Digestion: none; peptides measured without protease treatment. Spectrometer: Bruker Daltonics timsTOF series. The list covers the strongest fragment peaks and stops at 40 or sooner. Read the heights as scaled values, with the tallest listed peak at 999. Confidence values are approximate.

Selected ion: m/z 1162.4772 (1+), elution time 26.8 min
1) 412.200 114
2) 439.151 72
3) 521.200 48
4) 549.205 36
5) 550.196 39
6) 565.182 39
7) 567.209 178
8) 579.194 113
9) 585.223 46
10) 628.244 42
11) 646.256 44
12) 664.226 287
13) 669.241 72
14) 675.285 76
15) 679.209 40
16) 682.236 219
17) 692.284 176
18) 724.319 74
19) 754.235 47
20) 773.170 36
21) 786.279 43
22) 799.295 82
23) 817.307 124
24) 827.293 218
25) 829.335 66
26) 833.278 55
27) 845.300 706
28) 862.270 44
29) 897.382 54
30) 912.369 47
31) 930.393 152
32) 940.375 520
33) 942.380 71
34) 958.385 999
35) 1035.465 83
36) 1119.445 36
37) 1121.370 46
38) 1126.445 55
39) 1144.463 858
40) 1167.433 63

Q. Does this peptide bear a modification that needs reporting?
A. No, there is none to report.

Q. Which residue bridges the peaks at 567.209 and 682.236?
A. The spacing of 115.027 matches aspartate (D), whose residue mass is 115.027.

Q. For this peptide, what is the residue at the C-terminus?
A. The residue is tryptophan (W).

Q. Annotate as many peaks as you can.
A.
y5: 724.319
b4: 439.151
b5 +Q: 567.209
b6 +D: 682.236
b7 +Y: 845.300
b8 +I: 958.385
b5-H2O: 549.205
b5-NH3: 550.196
b6-H2O: 664.226
b7-H2O: 827.293
b8-H2O: 940.375
a7: 817.307
a8: 930.393
precursor-H2O: 1144.463

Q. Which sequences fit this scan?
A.
  EHGDQDYIW	99%

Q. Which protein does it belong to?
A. Bax inhibitor 1 (TMBIM6, P55061), residues 197 to 205.

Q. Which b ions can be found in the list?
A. b4, b5, b6, b7 and b8.

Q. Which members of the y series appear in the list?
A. y5.

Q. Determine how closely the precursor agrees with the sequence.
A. theoretical_mz=1162.4800; error=-2.4 ppm.